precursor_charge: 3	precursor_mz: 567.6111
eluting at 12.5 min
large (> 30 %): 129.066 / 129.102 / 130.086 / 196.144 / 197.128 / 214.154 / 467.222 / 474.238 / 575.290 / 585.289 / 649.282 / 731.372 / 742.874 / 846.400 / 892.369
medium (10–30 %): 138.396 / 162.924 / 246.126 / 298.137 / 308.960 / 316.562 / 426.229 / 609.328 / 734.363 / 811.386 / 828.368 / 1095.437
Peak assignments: y5 = 474.238, y6 +T = 575.290, y8 +GV = 731.372, y9 +D = 846.400, y16++ = 742.874, y16-NH3++ = 734.363, int(PAE) = 298.137, int(PAEK) = 426.229
Proposed sequence: ESPAEKGGVDGVTNGGAR (confidence 90%)
Modifications: none
Formula: C68H113N23O28
Theoretical neutral mass: 1699.8125 Da
Precursor mass error: -0.6 ppm
Explained intensity: 31%
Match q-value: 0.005
Observed mass: 1699.811 Da
Order taken from the database: E1-S2, P3-V9, G11-V12, N14-R18

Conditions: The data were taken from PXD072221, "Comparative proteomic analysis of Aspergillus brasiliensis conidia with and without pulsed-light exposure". The biological source of the sample is Aspergillus brasiliensis CBS 101740. Shotgun proteomics compared Aspergillus brasiliensis conidia exposed to a high-fluence pulsed-light treatment (xenon lamp) with untreated conidia, to assess molecular alterations such as oxidative damage. Four biological replicates per condition, label-free. Conditions of this sample: strain: CBS 101740; material: conidia; treatment: untreated control; dose: 0 J/cm2. Enzyme used for proteolysis: trypsin. Which instrument? Q Exactive HF.